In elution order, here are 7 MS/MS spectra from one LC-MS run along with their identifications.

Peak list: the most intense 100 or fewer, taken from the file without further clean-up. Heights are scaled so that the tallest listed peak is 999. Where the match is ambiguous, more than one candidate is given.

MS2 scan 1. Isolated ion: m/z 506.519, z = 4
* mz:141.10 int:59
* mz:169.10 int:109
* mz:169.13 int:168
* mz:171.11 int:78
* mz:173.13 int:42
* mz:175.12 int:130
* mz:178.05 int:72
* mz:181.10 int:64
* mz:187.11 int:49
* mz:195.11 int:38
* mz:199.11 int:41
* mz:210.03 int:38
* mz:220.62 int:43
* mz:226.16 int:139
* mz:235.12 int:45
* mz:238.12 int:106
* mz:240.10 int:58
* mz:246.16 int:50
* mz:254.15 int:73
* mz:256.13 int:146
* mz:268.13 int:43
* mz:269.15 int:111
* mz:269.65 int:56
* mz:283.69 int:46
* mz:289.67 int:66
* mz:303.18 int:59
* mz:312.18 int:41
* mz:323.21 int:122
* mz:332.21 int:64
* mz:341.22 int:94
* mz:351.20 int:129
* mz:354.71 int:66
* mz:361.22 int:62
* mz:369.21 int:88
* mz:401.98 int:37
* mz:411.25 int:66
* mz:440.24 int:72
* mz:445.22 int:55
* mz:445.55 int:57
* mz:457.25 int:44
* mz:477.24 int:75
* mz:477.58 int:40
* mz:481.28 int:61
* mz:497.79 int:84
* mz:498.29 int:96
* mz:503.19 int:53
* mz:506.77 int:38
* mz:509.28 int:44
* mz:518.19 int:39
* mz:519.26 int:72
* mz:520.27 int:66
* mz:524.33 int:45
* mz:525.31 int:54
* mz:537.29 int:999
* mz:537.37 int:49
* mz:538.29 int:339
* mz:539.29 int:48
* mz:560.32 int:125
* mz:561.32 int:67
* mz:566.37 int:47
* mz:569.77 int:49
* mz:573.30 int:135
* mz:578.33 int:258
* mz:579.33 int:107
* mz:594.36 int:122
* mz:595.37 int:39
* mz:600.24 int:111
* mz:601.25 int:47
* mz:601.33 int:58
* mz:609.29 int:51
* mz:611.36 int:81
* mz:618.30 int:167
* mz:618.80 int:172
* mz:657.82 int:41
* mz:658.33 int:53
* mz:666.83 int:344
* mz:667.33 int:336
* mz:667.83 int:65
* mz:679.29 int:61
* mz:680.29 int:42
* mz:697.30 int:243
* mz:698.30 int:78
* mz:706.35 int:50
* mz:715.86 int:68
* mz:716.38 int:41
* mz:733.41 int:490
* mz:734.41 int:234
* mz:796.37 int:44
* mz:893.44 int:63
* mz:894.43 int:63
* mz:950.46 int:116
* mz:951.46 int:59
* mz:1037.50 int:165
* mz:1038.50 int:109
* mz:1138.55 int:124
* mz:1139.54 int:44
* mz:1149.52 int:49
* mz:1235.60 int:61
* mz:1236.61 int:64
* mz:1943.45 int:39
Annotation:
mz,ion
175.12,y1
246.16,y2
303.18,y3
440.24,y4
220.62,y4++
537.29,y5
269.15,y5++
733.41,y7
893.44,y8
950.46,y9
1037.50,y10
519.26,y10++
1138.55,y11
569.77,y11++
1235.60,y12
618.30,y12++
666.83,y13++
477.24,y14+++
226.16,b2
323.21,b3
481.28,b5
594.36,b6
716.38,y7-NH3
609.29,y12-H2O++
657.82,y13-H2O++
658.33,y13-NH3++
706.35,y14-H2O++
566.37,a6
141.10,internal-PA-CO
169.10,internal-PA
171.11,internal-PT-CO
181.10,internal-PT-H2O
195.11,internal-PP
199.11,internal-PT
235.12,internal-PH
238.12,internal-PAS-H2O
256.13,internal-PAS
369.21,internal-PASI
503.19,internal-PTSGC(+57.02)
600.24,internal-PPTSGC(+57.02)
269.65,y5++ isotope
477.58,y14+++ isotope
538.29,y5 isotope
539.29,y5 2nd isotope
595.37,b6 isotope
601.25,internal-PPTSGC(+57.02) isotope
618.80,y12++ isotope
667.33,y13++ isotope
667.83,y13++ 2nd isotope
734.41,y7 isotope
951.46,y9 isotope
1038.50,y10 isotope
1139.54,y11 isotope
1236.61,y12 isotope
Likeliest peptide: PKPASIPPPTSGC(+57.02)PVPHGAR
Confidence: confident
Alternatives: none in contention
Molecular formula: C89H143N27O25S
Theoretical neutral mass: 2022.0469 Da
Backbone bonds with an ion: 16 of 19
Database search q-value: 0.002
Protein match: Holocytochrome c-type synthase (FUG_LOCUS768, A0A2H3FLP2)

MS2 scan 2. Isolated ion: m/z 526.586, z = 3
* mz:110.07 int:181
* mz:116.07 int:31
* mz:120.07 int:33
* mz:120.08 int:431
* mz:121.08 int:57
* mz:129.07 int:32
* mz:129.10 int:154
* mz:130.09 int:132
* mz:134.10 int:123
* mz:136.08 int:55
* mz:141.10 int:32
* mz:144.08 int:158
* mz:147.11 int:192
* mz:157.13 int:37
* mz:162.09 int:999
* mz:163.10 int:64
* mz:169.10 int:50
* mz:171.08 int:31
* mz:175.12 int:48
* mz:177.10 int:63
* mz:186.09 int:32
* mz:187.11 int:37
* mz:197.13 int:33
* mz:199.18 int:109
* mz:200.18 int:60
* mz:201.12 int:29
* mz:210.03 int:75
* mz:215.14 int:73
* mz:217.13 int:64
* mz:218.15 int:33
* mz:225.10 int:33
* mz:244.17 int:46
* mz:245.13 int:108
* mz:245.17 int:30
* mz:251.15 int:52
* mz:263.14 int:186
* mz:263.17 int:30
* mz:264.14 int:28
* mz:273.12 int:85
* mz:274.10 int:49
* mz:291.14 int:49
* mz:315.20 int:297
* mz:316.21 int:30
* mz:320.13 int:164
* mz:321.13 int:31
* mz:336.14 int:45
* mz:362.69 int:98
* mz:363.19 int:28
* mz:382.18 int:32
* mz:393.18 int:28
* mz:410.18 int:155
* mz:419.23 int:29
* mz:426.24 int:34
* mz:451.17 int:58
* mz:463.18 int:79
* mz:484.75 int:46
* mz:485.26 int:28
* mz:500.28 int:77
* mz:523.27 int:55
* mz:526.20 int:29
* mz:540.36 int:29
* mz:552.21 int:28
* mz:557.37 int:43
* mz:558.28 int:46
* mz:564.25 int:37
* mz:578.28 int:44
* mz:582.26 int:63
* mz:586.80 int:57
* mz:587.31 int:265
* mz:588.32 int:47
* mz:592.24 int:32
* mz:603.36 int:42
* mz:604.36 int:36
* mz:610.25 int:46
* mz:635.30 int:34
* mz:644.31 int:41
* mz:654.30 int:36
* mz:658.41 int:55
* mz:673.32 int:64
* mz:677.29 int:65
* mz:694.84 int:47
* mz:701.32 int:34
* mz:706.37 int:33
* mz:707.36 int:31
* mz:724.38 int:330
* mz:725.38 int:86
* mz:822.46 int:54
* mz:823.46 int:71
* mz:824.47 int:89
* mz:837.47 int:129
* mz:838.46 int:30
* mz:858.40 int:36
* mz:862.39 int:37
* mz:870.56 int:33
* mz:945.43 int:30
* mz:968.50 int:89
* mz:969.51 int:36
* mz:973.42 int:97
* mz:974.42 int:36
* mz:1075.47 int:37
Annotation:
mz,ion
147.11,y1
218.15,y2
315.20,y3
500.28,y5
587.31,y6
724.38,y7
362.69,y7++
837.47,y8
419.23,y8++
968.50,y9
484.75,y9++
586.80,y11++
644.31,y12++
694.84,y13++
291.14,b2
463.18,b4
610.25,b5
129.10,y1-H2O
130.09,y1-NH3
201.12,y2-NH3
426.24,y4-NH3
706.37,y7-H2O
578.28,y11-NH3++
635.30,y12-H2O++
273.12,b2-H2O
592.24,b5-H2O
973.42,b8-H2O
162.09,a1
263.14,a2
582.26,a5
141.10,internal-PA-CO
169.10,internal-PA
225.10,internal-HS
251.15,internal-IH
274.10,internal-TDG
320.13,internal-DGF
336.14,internal-GFM
410.18,internal-HSGQ
451.17,internal-DGFM
110.07,imm H
120.08,imm F
121.08,imm F isotope
163.10,a1 isotope
264.14,a2 isotope
316.21,y3 isotope
321.13,internal-DGF isotope
363.19,y7++ isotope
485.26,y9++ isotope
588.32,y6 isotope
725.38,y7 isotope
838.46,y8 isotope
969.51,y9 isotope
974.42,b8-H2O isotope
Likeliest peptide: (+42.01)-FTDGFMIHSGQPAK
Confidence: fairly confident
Alternatives: none in contention
Molecular formula: C71H104N18O21S
Theoretical neutral mass: 1576.7344 Da
Backbone bonds with an ion: 12 of 13
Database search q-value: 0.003
Protein match: 40S ribosomal protein S3 (FUG_LOCUS465452, A0A2H3HTA7)

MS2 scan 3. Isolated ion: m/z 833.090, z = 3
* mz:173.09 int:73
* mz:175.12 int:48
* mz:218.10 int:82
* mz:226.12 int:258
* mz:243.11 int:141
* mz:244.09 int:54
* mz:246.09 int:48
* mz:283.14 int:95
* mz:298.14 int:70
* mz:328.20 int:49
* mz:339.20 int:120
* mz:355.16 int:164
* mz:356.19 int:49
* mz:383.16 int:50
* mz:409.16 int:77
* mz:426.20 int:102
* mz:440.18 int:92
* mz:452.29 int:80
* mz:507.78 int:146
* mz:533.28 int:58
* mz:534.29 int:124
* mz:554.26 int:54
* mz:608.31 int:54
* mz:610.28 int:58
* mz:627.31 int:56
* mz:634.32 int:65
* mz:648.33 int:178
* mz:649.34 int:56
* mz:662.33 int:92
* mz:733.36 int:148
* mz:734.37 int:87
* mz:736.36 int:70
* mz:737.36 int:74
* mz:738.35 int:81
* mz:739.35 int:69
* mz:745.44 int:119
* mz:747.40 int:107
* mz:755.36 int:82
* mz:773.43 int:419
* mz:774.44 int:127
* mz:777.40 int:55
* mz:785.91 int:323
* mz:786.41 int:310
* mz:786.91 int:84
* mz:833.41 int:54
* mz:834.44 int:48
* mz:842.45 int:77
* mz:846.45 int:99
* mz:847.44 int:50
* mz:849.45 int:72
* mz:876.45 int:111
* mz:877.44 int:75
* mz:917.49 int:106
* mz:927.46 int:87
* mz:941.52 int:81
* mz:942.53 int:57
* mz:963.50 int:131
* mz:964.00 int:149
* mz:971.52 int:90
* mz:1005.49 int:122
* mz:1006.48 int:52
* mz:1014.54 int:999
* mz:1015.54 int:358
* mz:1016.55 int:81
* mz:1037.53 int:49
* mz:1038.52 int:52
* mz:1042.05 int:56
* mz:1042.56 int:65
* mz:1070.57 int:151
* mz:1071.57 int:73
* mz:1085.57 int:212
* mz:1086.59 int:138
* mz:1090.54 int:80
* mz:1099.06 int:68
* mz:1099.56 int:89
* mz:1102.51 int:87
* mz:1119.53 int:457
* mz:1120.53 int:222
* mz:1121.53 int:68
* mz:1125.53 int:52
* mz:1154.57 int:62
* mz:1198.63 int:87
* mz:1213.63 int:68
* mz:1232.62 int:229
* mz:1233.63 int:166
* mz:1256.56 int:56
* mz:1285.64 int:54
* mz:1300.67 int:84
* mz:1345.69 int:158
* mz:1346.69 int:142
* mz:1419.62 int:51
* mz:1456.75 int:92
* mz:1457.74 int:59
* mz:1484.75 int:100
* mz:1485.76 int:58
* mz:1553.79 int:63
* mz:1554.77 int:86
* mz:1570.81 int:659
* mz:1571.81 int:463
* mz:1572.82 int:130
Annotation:
mz,ion
534.29,y5
648.33,y6
747.40,y7
876.45,y8
1005.49,y9
1119.53,y10
1232.62,y11
1345.69,y12
1570.81,y14
785.91,y14++
842.45,y15++
963.50,y18++
1099.06,y21++
1213.63,y23++
173.09,b2
927.46,b10
1102.51,y10-NH3
608.31,y11-NH3++
1456.75,y13-NH3
1553.79,y14-NH3
777.40,y14-NH3++
1090.54,y21-NH3++
1154.57,y22-NH3++
283.14,b3-H2O
554.26,b6-H2O
243.11,internal-GAN
339.20,internal-LPQ
356.19,internal-GANL
452.29,internal-LPQL
649.34,y6 isotope
786.41,y14++ isotope
786.91,y14++ 2nd isotope
964.00,y18++ isotope
1099.56,y21++ isotope
1120.53,y10 isotope
1121.53,y10 2nd isotope
1233.63,y11 isotope
1346.69,y12 isotope
1571.81,y14 isotope
1572.82,y14 2nd isotope
Likeliest peptide: ATQN(+0.98)GVGANLPQLINEEVNSGKDK
Confidence: fairly confident
Alternatives: none in contention
Molecular formula: C104H173N31O40
Theoretical neutral mass: 2496.2456 Da
Backbone bonds with an ion: 14 of 23
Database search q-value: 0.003
Protein match: Vacuolar protein sorting-associated protein 74 (FUG_LOCUS356339, A0A4U9FDY5)

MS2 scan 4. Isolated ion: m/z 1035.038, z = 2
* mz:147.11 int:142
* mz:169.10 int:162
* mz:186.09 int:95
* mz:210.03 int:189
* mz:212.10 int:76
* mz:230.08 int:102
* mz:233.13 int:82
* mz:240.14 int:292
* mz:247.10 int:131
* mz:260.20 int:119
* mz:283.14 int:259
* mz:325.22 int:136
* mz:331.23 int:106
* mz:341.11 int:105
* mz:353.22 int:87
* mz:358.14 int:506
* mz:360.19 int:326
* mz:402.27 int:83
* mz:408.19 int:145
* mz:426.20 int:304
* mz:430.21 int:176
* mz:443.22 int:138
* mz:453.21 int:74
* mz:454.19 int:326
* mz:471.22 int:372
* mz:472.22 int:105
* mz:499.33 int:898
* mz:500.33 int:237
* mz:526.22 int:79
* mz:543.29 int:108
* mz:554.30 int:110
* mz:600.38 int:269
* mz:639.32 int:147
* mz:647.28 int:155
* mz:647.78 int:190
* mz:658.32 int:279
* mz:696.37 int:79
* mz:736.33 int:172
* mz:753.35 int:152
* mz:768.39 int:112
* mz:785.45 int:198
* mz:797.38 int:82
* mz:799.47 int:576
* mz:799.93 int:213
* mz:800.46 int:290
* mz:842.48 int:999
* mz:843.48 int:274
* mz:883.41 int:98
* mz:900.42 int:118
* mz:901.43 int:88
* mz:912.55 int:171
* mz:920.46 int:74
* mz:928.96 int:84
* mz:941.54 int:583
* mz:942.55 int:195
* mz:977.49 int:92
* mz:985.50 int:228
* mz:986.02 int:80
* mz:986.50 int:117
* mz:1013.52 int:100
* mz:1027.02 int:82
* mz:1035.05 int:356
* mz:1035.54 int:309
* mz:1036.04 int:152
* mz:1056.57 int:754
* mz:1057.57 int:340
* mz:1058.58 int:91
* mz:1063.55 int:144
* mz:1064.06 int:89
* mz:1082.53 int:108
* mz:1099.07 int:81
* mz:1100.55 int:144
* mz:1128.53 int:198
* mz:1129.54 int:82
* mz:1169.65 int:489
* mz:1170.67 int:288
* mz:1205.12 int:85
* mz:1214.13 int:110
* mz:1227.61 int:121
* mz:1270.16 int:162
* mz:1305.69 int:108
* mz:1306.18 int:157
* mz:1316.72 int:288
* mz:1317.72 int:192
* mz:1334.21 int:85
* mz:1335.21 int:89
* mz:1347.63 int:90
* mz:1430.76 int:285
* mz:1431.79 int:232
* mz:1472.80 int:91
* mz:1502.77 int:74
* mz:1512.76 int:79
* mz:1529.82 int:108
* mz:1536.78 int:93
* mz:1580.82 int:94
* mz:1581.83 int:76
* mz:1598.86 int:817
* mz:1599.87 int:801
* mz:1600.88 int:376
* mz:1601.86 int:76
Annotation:
mz,ion
147.11,y1
260.20,y2
331.23,y3
402.27,y4
499.33,y5
600.38,y6
785.45,y9
842.48,y10
941.54,y11
1056.57,y12
1169.65,y13
1316.72,y14
1430.76,y15
1598.86,y17
799.93,y17++
471.22,b5
639.32,b7
753.35,b8
900.42,b9
1013.52,b10
1128.53,b11
1227.61,b12
453.21,b5-H2O
454.19,b5-NH3
736.33,b8-NH3
883.41,b9-NH3
443.22,a5
169.10,internal-PA
186.09,internal-GQ
230.08,internal-N(+0.98)GG
240.14,internal-PAA
283.14,internal-GQP
353.22,internal-PAAI
358.14,internal-N(+0.98)GGQ
430.21,internal-PANF
543.29,internal-PANFL
658.32,internal-PANFLD
472.22,b5 isotope
500.33,y5 isotope
843.48,y10 isotope
901.43,b9 isotope
942.55,y11 isotope
1057.57,y12 isotope
1058.58,y12 2nd isotope
1129.54,b11 isotope
1317.72,y14 isotope
1599.87,y17 isotope
1600.88,y17 2nd isotope
Likeliest peptide: LN(+0.98)GGQPANFLDVGGGATPAAIK
Confidence: fairly confident
Alternatives: none in contention
Molecular formula: C91H145N25O30
Theoretical neutral mass: 2068.0589 Da
Backbone bonds with an ion: 14 of 21
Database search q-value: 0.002
Protein match: Succinate--CoA ligase [ADP-forming] subunit beta, mitochondrial (FUG_LOCUS562353, A0A2H3HG16)

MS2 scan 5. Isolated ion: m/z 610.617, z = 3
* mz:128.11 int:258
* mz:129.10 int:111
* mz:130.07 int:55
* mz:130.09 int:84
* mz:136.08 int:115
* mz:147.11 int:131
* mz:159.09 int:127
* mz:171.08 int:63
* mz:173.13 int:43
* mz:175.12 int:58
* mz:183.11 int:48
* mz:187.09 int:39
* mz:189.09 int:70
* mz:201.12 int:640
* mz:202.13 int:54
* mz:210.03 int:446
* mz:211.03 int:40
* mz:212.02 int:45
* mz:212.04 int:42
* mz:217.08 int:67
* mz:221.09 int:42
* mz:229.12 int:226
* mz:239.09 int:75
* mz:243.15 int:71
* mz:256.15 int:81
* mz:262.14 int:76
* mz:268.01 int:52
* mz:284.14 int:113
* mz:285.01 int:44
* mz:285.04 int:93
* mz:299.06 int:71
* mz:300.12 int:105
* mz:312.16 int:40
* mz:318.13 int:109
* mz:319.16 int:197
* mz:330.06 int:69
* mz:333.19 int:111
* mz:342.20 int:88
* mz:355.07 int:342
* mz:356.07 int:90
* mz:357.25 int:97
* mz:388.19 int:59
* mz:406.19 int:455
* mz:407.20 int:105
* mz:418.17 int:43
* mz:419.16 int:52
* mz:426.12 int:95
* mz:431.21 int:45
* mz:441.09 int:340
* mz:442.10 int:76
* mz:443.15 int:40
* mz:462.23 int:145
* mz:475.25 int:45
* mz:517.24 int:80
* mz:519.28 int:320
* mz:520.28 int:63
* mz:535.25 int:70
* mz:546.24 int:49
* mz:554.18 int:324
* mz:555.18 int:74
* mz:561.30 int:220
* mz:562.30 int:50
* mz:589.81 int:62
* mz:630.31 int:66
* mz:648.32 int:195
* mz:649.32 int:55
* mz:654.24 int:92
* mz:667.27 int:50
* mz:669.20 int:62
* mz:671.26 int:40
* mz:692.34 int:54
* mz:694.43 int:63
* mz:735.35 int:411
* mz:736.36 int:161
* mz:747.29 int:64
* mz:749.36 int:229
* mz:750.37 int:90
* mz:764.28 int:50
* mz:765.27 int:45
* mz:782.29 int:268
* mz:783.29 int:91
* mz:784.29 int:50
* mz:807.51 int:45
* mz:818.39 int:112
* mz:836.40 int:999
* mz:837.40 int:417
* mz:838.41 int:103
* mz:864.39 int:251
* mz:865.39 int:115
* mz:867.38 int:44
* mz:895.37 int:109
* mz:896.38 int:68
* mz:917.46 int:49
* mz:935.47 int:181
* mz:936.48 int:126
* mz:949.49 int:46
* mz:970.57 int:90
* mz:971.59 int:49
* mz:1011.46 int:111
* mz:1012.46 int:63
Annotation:
mz,ion
175.12,y1
333.19,y3
462.23,y4
561.30,y5
692.34,y6
749.36,y7
864.39,y8
1011.46,y9
535.25,b5
818.39,b7
418.17,b4-H2O
419.16,b4-NH3
517.24,b5-H2O
136.08,imm Y
159.09,imm W
562.30,y5 isotope
750.37,y7 isotope
865.39,y8 isotope
1012.46,y9 isotope
Likeliest peptide: QSYGVPWFDGMVEGTR at M+1
Confidence: confident
Alternatives: none in contention
Molecular formula: C82H117N21O25S
Theoretical neutral mass: 1827.8250 Da
Backbone bonds with an ion: 9 of 15
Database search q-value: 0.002
Protein match: CENP-V/GFA domain-containing protein (FUG_LOCUS122089, A0A2H3HPZ6)

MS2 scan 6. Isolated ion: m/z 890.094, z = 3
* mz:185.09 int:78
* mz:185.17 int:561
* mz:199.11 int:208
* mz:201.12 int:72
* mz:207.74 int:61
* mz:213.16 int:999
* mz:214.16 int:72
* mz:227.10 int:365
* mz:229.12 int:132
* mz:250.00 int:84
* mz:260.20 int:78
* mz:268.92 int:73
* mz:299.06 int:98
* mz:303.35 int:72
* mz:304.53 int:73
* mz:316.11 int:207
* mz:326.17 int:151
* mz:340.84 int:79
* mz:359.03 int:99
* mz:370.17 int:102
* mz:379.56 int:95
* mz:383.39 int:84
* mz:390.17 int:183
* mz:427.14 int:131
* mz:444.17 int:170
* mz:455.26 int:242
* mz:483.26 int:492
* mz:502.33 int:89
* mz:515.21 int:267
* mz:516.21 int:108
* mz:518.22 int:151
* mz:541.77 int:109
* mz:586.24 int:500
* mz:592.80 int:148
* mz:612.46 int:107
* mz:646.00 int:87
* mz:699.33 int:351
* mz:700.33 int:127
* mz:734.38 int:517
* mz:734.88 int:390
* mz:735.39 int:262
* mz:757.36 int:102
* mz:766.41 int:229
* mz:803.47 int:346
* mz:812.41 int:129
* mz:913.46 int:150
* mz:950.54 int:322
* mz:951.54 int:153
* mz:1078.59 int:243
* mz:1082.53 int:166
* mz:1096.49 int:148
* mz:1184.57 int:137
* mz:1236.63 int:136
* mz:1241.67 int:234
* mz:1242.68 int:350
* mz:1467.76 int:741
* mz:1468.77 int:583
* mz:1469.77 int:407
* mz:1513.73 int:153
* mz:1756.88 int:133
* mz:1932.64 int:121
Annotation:
mz,ion
316.11,y2
444.17,y3
515.21,y4
586.24,y5
699.33,y6
812.41,y7
913.46,y8
370.17,b4
483.26,b5
766.41,b8
1082.53,b11
427.14,y3-NH3
455.26,a5
516.21,y4 isotope
700.33,y6 isotope
Likeliest peptide: APSNLPSVMNATSQDIETLLAAQC(+57.02)H
Confidence: fairly confident
Alternatives: none in contention
Molecular formula: C111H182N32O40S2
Theoretical neutral mass: 2667.2633 Da
Backbone bonds with an ion: 11 of 24
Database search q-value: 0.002
Protein match: Small ribosomal subunit protein uS2 (RPS0, A0A2H3HG08)

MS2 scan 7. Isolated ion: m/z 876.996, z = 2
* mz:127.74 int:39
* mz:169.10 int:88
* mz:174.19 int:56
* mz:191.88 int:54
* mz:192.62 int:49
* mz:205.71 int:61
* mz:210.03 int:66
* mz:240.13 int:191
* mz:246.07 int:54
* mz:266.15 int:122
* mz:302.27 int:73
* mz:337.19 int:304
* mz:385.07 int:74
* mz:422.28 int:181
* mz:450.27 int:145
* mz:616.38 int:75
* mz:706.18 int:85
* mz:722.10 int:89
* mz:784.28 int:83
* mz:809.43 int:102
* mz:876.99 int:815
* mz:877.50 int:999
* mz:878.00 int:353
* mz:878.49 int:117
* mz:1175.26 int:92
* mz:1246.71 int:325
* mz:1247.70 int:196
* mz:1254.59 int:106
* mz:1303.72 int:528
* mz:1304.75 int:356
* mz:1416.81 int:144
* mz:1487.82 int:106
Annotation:
mz,ion
809.43,y7
1246.71,y11
1303.72,y12
1416.81,y13
1487.82,y14
266.15,b3
337.19,b4
450.27,b5
422.28,a5
876.99,prec++
169.10,internal-PA
240.13,internal-PAA
877.50,prec++ isotope
878.00,prec++ 2nd isotope
Likeliest peptide: PPAALGPNLIMLFATAR
Confidence: fairly confident
Alternatives: none in contention
Molecular formula: C81H133N21O20S
Theoretical neutral mass: 1751.9756 Da
Backbone bonds with an ion: 5 of 16
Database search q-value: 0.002
Protein match: ATPase synthesis protein 25 (FUG_LOCUS89273, A0A2H3HAE3)

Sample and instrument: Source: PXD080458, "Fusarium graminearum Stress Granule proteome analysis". This one is from Fusarium graminearum. The sample: extract: stress granule-enriched fraction. The protein sample was treated with trypsin for digestion. Instrument: Q Exactive.